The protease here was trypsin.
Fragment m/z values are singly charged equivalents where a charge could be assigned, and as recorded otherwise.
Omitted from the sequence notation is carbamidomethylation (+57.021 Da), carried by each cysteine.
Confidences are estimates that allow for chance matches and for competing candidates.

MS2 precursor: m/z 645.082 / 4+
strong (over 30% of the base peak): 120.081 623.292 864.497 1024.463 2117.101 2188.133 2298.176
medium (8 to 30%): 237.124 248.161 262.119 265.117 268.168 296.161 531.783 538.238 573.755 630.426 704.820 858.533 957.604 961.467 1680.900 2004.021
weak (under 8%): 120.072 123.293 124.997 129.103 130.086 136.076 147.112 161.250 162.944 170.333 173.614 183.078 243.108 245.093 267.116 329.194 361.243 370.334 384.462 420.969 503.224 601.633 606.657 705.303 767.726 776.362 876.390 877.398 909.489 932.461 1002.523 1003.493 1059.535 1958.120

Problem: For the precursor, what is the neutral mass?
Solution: 2576.299 Da, from (m/z − 1.00728) × 4.

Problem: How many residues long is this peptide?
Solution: 24 residues long.

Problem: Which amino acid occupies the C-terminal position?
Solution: Lysine, K.

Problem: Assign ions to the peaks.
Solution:
ion	m/z
y1 +K	147.112
y2 +T	248.161
y3 +L	361.243
y6 +GIV	630.426
y8 +ID	858.533
y9 +V	957.604
y16	1680.900
y17^2+ +H	909.489
y17^3+	606.657
y19 +AD	2004.021
y19^2+	1002.523
y20 +L	2117.101
y21 +A	2188.133
b2 +FN	262.119
y1-H2O	129.103
y1-NH3	130.086
y22-H2O	2298.176
b2-NH3	245.093
internal NQ	243.108
imm(F)	120.081

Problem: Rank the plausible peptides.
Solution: FNQALADHSSSNNPHVIDGIVLTK
Conf.: confident

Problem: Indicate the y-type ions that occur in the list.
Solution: y1, y2, y3, y6, y8, y9, y16, y17, y19, y20 and y21.

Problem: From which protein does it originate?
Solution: Signal recognition particle receptor subunit alpha homolog (LOC113503693, A0A7E5WN53, Trichoplusia ni), residues 542 to 565.

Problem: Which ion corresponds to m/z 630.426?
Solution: What appears at m/z 630.426 is y6, namely the last 6 residues (GIVLTK), charge 1+.